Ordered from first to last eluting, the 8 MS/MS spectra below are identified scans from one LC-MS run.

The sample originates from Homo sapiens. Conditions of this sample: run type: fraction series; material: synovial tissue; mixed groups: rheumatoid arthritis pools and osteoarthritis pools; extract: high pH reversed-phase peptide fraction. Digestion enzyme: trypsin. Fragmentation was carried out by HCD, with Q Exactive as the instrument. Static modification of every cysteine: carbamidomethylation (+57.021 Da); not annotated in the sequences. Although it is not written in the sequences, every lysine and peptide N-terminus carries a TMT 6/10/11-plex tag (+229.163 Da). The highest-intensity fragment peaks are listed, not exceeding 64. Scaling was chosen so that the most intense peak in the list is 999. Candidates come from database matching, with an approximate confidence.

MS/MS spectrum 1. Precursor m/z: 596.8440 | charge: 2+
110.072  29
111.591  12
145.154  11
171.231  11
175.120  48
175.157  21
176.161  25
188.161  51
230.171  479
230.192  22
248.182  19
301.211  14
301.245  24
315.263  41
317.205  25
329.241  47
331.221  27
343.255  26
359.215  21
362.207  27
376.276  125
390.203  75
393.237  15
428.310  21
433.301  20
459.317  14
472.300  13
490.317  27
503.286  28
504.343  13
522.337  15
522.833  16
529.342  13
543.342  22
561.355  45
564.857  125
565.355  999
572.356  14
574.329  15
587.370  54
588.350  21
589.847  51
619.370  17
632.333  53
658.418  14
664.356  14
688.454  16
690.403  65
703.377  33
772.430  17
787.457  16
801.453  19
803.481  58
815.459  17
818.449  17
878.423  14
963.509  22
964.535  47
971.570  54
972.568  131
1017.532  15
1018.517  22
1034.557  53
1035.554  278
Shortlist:
1) CLAEGGK (0.90)
Peak annotations:
ion	m/z
cleaved tag	230.17
a1	362.21
y1	376.28
b1	390.20
y6-H2O^2	393.24
y2	433.30
y3	490.32
b2	503.29
b3	574.33
y4	619.37
y5	690.40
b4	703.38
y6	803.48

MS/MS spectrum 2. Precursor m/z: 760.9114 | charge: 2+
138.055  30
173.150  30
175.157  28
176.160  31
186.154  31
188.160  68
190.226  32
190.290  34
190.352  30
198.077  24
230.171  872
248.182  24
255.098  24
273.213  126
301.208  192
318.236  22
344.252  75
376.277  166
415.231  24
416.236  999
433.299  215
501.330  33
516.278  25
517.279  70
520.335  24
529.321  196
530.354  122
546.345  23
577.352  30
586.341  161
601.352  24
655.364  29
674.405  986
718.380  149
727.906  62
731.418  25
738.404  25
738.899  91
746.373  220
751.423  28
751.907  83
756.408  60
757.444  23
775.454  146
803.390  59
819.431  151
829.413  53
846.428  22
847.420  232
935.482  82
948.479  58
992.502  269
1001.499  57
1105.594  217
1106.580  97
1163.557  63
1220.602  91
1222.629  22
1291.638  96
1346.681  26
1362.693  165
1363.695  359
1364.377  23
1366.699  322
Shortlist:
1) ADIGCTPGSGK (0.99)
Peak annotations:
ion	m/z
cleaved tag	230.17
a1	273.21
b1	301.21
y1	376.28
b2	416.24
y2	433.30
a3	501.33
y3	520.34
b3	529.32
y4	577.35
b4	586.34
y5	674.41
a5	718.38
b5	746.37
precursor-H2O^2	751.91
y6-H2O	757.44
y6	775.45
a6	819.43
b6-H2O	829.41
b6	847.42
y7	935.48
y8	992.50
b8	1001.50
y9	1105.59

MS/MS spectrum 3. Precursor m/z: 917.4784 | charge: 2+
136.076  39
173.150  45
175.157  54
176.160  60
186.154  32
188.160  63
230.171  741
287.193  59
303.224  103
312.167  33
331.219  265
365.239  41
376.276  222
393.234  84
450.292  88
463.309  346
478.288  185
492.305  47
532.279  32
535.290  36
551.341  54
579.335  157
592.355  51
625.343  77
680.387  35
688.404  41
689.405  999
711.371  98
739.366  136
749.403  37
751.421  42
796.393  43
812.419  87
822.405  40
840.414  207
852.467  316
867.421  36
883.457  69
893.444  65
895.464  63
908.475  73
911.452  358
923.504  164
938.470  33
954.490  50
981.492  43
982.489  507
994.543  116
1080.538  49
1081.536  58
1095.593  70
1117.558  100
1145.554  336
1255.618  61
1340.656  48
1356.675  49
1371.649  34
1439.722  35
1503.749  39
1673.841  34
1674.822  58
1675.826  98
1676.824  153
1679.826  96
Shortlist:
1) TFTCTAAYPESK (0.99)
Peak annotations:
ion	m/z
Imm-Y	136.08
cleaved tag	230.17
a1	303.22
b1	331.22
y1	376.28
a2	450.29
y2	463.31
b2	478.29
a3	551.34
b3	579.34
y3	592.36
y4	689.41
a4	711.37
b4	739.37
a5	812.42
b5-H2O	822.41
b5	840.41
y5	852.47
a6	883.46
b6-H2O	893.44
precursor-H2O^2	908.48
b6	911.45
y6	923.50
a7	954.49
b7	982.49
y7	994.54
y8	1095.59
a8	1117.56
b8	1145.55
y9	1255.62
y10	1356.68
b10	1371.65
y11	1503.75

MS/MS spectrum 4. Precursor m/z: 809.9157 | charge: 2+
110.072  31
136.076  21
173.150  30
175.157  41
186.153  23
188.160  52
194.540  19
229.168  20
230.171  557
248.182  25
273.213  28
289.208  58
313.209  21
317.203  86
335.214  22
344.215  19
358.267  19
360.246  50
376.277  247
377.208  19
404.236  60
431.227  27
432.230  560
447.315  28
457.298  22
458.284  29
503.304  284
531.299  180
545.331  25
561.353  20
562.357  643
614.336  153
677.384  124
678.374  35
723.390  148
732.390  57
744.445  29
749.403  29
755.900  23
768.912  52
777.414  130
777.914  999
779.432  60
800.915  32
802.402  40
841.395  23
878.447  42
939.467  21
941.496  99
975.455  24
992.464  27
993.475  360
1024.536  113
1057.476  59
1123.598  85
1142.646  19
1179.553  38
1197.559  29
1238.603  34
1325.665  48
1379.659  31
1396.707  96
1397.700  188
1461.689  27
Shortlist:
1) SDVM(ox)YTDWK (0.99)
Peak annotations:
ion	m/z
Imm-Y	136.08
cleaved tag	230.17
a1	289.21
b1	317.20
y1-H2O	358.27
y1	376.28
a2	404.24
b2	432.23
a3	503.30
b3	531.30
y2-NH3	545.33
y2	562.36
b4-CH4SO	614.34
y3	677.38
precursor-CH4SO^2	777.91
precursor-H2O^2	800.92
b5	841.40
b6-CH4SO	878.45
y5	941.50
b7-CH4SO	993.48
y6-CH4SO	1024.54
b7	1057.48
y7-CH4SO	1123.60
b8-CH4SO	1179.55

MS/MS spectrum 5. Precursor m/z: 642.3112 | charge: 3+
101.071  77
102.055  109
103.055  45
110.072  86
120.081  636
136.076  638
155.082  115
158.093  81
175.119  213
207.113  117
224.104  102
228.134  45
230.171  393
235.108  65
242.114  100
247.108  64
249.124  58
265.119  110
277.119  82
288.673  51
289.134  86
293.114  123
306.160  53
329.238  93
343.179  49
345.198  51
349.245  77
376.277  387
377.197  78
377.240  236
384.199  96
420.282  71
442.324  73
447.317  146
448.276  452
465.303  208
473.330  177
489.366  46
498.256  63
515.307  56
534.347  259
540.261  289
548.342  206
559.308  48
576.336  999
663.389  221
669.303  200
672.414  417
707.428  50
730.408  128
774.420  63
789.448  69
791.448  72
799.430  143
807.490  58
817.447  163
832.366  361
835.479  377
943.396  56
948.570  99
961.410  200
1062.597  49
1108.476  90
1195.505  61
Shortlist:
1) FAQPGSFEYEYAMR (0.99)
Peak annotations:
ion	m/z
Imm-Q	101.07
Imm-E	102.06
Imm-F	120.08
Imm-Y	136.08
int. PG	155.08
y1-NH3	158.09
y1	175.12
int. SF-CO	207.11
int. PGS-H2O	224.10
cleaved tag	230.17
int. SF	235.11
int. PGS	242.11
int. FE-CO	249.12
int. EY-CO	265.12
int. FE	277.12
y2-NH3	289.13
int. EY	293.11
y2	306.16
a1	349.25
y3	377.20
b1	377.24
a2	420.28
b2	448.28
y4	540.26
a3	548.34
b3-NH3	559.31
b3	576.34
y5	669.30
b5	730.41
a6	789.45
b6-H2O	799.43
b6	817.45
y6	832.37
y7-H2O	943.40
y7	961.41
y8	1108.48
y9	1195.51

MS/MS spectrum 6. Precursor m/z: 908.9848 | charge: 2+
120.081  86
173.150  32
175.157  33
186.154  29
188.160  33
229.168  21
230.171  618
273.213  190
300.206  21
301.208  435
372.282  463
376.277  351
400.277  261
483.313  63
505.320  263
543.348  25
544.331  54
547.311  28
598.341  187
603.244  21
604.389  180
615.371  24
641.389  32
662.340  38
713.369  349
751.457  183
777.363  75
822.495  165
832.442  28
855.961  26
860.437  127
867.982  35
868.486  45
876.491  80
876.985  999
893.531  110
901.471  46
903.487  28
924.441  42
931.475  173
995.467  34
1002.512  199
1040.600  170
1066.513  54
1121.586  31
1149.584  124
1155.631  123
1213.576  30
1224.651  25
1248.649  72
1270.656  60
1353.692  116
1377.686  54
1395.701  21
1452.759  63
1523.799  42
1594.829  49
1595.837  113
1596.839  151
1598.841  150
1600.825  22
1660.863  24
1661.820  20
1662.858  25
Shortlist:
1) AVM(ox)DDFAAFVEK (0.99)
Peak annotations:
ion	m/z
Imm-F	120.08
cleaved tag	230.17
a1	273.21
b1	301.21
a2	372.28
y1	376.28
b2	400.28
b3-CH4SO	483.31
y2	505.32
b3	547.31
b4-CH4SO	598.34
y3	604.39
b4	662.34
b5-CH4SO	713.37
y4	751.46
b5	777.36
y5	822.50
b6-CH4SO	860.44
precursor-CH4SO^2	876.99
y6	893.53
b6	924.44
b7-CH4SO	931.48
b7	995.47
b8-CH4SO	1002.51
y7	1040.60
b8	1066.51
b9-CH4SO	1149.58
y8	1155.63
b9	1213.58
b10-CH4SO	1248.65
y9	1270.66
y10-CH4SO	1353.69
b11-CH4SO	1377.69
y11-CH4SO	1452.76

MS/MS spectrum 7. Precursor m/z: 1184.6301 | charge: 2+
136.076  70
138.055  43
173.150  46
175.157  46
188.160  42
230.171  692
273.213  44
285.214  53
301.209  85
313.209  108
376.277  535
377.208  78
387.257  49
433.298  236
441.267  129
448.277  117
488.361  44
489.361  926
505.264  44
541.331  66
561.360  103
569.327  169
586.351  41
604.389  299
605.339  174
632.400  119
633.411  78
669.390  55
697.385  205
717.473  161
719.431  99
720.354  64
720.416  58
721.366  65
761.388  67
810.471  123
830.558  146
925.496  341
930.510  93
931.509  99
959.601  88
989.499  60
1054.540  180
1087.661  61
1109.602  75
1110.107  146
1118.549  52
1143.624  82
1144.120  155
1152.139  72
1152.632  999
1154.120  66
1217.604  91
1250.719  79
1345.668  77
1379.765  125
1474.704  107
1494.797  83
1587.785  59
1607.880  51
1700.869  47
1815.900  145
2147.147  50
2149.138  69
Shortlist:
1) M(ox)QQQLDEYQELLDIK (0.99)
Peak annotations:
ion	m/z
Imm-Y	136.08
cleaved tag	230.17
y1	376.28
b1	377.21
b2-CH4SO	441.27
y2	489.36
b2	505.26
b3-CH4SO	569.33
y3	604.39
b4-CH4SO	697.39
y4	717.47
b4	761.39
b5-CH4SO	810.47
y5	830.56
b6-CH4SO	925.50
y6	959.60
b6	989.50
b7-CH4SO	1054.54
y7	1087.66
b7	1118.55
precursor-CH4SO^2	1152.63
b8-CH4SO	1217.60
y8	1250.72
b9-CH4SO	1345.67
y9	1379.77
b10-CH4SO	1474.70
y10	1494.80
b11-CH4SO	1587.79
y11	1607.88
b12-CH4SO	1700.87
b13-CH4SO	1815.90

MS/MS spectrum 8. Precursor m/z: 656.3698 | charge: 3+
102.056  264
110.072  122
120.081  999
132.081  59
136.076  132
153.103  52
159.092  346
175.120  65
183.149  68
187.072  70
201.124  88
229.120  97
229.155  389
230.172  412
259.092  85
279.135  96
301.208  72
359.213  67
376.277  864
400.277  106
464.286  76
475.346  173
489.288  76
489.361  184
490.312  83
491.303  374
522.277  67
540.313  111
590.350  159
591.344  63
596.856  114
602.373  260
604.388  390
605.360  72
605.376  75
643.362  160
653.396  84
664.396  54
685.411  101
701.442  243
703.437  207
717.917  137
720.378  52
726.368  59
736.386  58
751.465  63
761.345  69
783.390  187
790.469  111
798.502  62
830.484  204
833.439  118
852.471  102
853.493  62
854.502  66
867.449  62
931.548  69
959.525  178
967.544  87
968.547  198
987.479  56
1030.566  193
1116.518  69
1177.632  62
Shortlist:
1) TGTLVEEAFWIDK (0.99)
Peak annotations:
ion	m/z
Imm-E	102.06
Imm-F	120.08
Imm-W	159.09
int. VE-CO	201.12
int. VE	229.12
cleaved tag	230.17
int. EE	259.09
y1	376.28
b3	489.29
y2	491.30
b4	602.37
y3	604.39
b5	701.44
y4	790.47
b6	830.48
b7	959.53
b8	1030.57
b9	1177.63